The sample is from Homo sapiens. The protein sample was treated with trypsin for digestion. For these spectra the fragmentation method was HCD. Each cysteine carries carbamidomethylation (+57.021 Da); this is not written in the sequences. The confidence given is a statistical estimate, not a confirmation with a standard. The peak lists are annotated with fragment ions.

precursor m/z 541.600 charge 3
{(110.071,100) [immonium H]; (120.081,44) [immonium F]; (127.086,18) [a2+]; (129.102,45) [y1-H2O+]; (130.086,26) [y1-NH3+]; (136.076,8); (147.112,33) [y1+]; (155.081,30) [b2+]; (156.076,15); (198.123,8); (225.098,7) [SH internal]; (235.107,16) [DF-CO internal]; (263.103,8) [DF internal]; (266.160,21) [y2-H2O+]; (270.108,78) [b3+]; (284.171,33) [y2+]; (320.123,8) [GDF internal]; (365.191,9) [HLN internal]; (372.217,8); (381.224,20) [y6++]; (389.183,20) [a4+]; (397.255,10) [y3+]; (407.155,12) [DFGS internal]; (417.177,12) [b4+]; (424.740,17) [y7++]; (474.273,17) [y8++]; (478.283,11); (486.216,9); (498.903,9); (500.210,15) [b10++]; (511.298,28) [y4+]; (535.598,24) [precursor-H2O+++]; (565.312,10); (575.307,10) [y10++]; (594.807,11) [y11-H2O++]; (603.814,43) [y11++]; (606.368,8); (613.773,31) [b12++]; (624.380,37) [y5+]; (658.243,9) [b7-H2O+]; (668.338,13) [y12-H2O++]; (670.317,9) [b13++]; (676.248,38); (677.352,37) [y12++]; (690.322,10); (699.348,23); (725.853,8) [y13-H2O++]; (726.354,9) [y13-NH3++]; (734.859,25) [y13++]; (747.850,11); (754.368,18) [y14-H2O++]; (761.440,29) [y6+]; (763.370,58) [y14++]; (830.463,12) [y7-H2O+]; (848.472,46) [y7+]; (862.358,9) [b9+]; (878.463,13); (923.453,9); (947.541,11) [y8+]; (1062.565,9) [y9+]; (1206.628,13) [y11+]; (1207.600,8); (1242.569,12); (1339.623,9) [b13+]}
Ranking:
1. PGDFGSDVSHLNLHK (99%)
Modified residues: none
Molecular formula: C71H107N21O23
Backbone bonds with an ion: 14 of 14
From protein: Glycine dehydrogenase (decarboxylating), mitochondrial (GLDC, P23378)
Species: Homo sapiens
Measured neutral mass: 1621.778 Da
Residues whose order the peaks leave open: none